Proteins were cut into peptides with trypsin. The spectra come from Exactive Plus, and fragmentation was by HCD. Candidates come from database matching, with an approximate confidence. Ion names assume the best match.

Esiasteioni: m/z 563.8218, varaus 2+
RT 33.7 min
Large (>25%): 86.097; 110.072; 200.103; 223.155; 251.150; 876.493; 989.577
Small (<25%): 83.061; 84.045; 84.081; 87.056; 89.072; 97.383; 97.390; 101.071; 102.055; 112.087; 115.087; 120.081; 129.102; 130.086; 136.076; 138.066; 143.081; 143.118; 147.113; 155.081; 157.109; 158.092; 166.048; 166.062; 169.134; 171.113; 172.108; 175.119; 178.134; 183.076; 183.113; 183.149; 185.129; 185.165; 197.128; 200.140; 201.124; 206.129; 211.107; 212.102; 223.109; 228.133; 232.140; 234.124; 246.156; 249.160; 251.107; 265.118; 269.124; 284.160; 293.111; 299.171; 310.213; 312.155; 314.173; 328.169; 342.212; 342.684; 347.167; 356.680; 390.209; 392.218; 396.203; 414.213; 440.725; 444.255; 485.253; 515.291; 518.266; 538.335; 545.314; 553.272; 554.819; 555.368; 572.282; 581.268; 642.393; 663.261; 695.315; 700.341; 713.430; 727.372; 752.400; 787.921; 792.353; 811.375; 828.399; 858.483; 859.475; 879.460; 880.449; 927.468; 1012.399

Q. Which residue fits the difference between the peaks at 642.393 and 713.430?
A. The peaks are 71.037 apart, matching alanine (A) with residue mass 71.037.

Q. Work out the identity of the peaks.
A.
imm. H	110.072
y8	876.493
a2	223.155
b2	251.150
imm. L/I	86.097
y9	989.577
y7	713.430
y1	175.119
b3-H2O	396.203
imm. Y	136.076
y6	642.393
internal PV-CO	169.134
b3	414.213
p-H2O++	554.819
imm. R-NH3	112.087
internal PV	197.128
y1-NH3	158.092
y5-NH3	538.335
y3-NH3	342.212
internal PVL	310.213
y8-NH3	859.475
internal LA	185.129
y2	246.156
b4	485.253
y1-H2O	157.109
b5	572.282
internal SPV	284.160
y8-H2O	858.483

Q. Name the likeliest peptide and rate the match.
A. HLYASPVLAR [99%]